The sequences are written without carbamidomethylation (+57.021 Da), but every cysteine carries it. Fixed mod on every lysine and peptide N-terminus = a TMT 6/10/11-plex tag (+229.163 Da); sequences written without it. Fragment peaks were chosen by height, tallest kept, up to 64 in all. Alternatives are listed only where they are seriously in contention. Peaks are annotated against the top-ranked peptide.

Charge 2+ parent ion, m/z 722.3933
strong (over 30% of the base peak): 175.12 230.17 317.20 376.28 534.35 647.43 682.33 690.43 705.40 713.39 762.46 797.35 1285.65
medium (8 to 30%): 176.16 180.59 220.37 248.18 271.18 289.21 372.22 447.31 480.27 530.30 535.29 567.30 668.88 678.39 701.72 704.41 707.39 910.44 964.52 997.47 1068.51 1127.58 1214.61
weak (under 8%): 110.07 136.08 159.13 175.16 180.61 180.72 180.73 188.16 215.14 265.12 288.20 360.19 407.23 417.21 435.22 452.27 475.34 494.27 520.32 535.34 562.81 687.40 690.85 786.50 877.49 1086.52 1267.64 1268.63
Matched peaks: {"136.08": "imm. Y", "230.17": "tag ion", "289.21": "a1", "317.20": "b1", "376.28": "y1", "447.31": "y2", "452.27": "a2", "480.27": "b2", "534.35": "y3", "567.30": "b3", "647.43": "y4", "682.33": "b4", "713.39": "prec-H2O^2+", "762.46": "y5", "797.35": "b5", "877.49": "y6", "910.44": "b6", "964.52": "y7", "997.47": "b7", "1068.51": "b8", "1127.58": "y8"}
Peptide: SYSDDISAK 0.99
Formula: C57[13C]8H104N12[15N]2O22; Calculated mass: 1442.7659 Da; Intensity explained: 53%; Backbone bonds with an ion: 8 of 8; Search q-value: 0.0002; Observed mass: 1442.772 Da; Residues whose order the peaks leave open: none

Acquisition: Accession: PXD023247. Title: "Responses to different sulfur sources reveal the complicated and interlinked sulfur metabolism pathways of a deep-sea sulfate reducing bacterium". The sample was obtained from Oceanidesulfovibrio marinus. Sample conditions: run type: fraction series; strain: CS1; material: cells. Proteolytic enzyme: trypsin. Instrument = Q Exactive Plus; fragmentation = HCD.